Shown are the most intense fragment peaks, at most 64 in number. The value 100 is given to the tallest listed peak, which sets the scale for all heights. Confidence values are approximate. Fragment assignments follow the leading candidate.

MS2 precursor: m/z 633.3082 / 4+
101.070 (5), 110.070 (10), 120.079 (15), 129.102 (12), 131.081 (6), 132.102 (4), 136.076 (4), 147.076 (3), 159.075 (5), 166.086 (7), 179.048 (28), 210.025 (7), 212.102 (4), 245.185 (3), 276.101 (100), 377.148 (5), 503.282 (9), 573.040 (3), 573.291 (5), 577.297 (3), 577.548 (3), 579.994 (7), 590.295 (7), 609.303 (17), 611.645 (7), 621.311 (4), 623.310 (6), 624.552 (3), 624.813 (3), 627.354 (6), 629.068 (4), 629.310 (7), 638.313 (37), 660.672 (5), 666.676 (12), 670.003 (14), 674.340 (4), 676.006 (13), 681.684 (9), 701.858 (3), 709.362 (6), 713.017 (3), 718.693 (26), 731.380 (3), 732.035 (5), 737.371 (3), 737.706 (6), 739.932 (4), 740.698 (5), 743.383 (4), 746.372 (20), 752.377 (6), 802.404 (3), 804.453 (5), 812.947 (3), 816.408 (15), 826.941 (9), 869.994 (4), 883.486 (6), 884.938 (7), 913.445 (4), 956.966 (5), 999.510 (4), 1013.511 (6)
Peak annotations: 101.070 imm(Q) | 110.070 imm(H) | 120.079 imm(F) | 179.048 y1 | 276.101 y2 | 377.148 y3 | 590.295 b16 3+ | 609.303 b17 3+ | 638.313 b18 3+ | 676.006 b19 3+ | 701.858 b13 2+ | 718.693 b20 3+ | 752.377 b14 2+ | 816.408 b15 2+ | 884.938 b16 2+ | 913.445 b17 2+ | 956.966 b18 2+ | 1013.511 b19 2+
Call: TDDFGVRRVAGVETQHGSIQTPC[Carbamidomethyl]
Probability correct: 0.90
PTMs: carbamidomethylation on C23
Elemental formula: C105H168N34O37S
Theoretical neutral mass: 2529.2030 Da
Precursor mass error: +0.3 ppm
Source protein: Sarcosine dehydrogenase, mitochondrial (SARDH, Q9UL12)
Location: 244-266
Cleavage: one end was not made by the enzyme
Stretches of unproven order: T1-E13

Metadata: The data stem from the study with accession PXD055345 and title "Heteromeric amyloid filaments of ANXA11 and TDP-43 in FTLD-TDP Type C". In terms of species, the sample is from Homo sapiens. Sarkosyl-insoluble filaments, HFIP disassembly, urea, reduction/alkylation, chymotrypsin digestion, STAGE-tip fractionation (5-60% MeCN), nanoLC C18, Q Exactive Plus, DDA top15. Sample conditions: material: prefrontal cortex, sarkosyl-insoluble filament extract; clinical group: FTLD-TDP type C; extract: sarkosyl-insoluble, chymotrypsin digest; fraction: 3. Proteolysis was carried out with chymotrypsin. Recorded with HCD fragmentation (instrument: Q Exactive Plus).